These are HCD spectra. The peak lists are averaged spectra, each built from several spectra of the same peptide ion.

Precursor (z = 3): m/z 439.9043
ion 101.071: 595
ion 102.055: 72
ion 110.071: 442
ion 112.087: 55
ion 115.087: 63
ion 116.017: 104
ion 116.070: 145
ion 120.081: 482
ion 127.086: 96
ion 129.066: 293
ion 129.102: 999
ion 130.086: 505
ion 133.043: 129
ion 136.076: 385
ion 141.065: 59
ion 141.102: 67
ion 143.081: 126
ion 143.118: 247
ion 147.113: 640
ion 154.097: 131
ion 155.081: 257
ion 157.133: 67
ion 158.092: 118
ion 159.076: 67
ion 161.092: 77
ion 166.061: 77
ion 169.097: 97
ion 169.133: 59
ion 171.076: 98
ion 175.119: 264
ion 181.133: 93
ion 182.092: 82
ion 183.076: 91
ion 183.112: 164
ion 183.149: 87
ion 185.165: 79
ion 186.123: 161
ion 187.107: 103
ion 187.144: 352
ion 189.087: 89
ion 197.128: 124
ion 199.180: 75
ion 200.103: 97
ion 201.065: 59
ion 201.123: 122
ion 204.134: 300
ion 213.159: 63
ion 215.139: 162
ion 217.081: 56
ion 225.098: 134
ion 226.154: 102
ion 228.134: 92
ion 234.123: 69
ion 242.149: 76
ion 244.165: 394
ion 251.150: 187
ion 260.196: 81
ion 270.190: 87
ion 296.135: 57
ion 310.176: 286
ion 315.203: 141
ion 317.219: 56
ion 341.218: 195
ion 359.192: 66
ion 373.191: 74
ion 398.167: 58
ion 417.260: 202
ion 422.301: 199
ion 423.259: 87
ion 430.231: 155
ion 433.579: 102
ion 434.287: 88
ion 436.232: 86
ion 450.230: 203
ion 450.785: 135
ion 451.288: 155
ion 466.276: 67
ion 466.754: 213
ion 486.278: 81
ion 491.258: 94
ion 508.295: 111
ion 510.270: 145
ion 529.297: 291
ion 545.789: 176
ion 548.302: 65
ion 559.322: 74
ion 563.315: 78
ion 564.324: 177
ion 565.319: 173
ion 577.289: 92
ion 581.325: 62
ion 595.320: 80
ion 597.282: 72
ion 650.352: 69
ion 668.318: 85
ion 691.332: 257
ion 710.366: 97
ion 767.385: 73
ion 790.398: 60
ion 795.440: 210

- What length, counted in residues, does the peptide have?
  Its length is 12 residues.

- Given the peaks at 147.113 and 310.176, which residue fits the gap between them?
  The two peaks differ by 163.063; this matches tyrosine (Y), residue mass 163.063.

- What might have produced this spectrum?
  {"GAVASHC(cam)VLLYK": "near certain, 99%"}

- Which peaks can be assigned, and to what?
  - 101.071: a_2
- 110.071: imm. H
- 129.066: b_2
- 129.102: y_1-H2O
- 130.086: y_1-NH3
- 133.043: imm. C(cam)
- 136.076: imm. Y
- 147.113: y_1
- 228.134: b_3
- 242.149: AVA internal
- 296.135: ASH internal
- 310.176: y_2
- 373.191: C(cam)VL internal
- 423.259: y_3
- 466.754: y_7 2+
- 486.278: C(cam)VLL internal
- 510.270: y_8 2+
- 545.789: y_9 2+
- 577.289: b_11-H2O 2+
- 595.320: y_10 2+
- 795.440: y_6